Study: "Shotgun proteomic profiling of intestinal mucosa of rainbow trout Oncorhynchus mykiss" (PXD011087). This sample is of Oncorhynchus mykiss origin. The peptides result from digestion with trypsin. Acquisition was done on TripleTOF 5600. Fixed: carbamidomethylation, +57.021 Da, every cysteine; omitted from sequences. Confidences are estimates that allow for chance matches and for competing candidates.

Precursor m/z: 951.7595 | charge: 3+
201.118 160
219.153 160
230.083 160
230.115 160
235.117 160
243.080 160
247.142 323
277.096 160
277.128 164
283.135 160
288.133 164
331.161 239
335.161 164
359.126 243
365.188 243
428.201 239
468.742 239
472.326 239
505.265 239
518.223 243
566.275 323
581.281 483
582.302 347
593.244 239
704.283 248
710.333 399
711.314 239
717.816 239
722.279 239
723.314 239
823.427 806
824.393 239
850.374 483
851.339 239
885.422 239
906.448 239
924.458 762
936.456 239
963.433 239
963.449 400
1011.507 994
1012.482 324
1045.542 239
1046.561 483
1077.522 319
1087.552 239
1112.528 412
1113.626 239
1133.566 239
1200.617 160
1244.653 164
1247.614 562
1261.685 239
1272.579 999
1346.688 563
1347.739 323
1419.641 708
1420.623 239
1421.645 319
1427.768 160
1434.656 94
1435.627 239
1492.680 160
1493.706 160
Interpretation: GFNHHEAGLLNDEFCTSTLEFVCR [90%]
Calculated mass: 2852.2646 Da
Mass error: -2.8 ppm
Intensity explained: 38%
Bonds covered: 10 of 23
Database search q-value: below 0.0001
Protein's organism: Oncorhynchus mykiss
Matched peaks: 288.133 b5-H2O++, 581.281 y4+, 704.283 b6-H2O+, 710.333 y5+, 717.816 b13++, 823.427 y6+, 850.374 b8+, 906.448 y7-H2O+, 924.458 y7+, 963.449 b9+, 1011.507 y8+, 1112.528 y9+, 1272.579 y10+, 1419.641 y11+, 1434.656 b13+